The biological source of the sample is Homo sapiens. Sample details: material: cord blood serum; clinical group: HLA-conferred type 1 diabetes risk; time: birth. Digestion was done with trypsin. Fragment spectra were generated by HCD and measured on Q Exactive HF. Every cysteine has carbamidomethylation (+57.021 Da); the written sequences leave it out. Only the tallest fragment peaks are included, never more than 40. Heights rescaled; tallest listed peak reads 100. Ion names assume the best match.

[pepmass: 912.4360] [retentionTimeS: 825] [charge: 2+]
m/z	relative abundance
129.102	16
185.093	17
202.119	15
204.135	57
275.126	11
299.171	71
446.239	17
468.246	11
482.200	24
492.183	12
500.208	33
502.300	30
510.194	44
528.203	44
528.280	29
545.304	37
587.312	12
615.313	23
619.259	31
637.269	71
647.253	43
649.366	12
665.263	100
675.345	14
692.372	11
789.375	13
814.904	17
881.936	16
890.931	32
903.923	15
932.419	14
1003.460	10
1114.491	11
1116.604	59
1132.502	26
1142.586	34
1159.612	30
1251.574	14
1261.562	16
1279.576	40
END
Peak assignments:
- y2 +GK, 204.135
- y5 +PSR[Deamidated], 545.304
- y6 +F, 692.372
- y11, 1159.612
- b5, 528.203
- b6 +H, 665.263
- b9 +PGI, 932.419
- b10 +A, 1003.460
- b11 +E, 1132.502
- b12 +F, 1279.576
- y1-H2O, 129.102
- y5-NH3, 528.280
- y6-NH3, 675.345
- y11-NH3, 1142.586
- b5-H2O, 510.194
- b6-H2O, 647.253
- b11-H2O, 1114.491
- b12-H2O, 1261.562
- a5, 500.208
- a6, 637.269
- a12, 1251.574
- p-NH3 2+, 903.923
- internal PS, 185.093
- internal HH, 275.126
- internal PGIAE, 468.246
- internal PGIAEF, 615.313
Candidate: ESSSHHPGIAEFPSR[Deamidated]GK
P(correct): 40%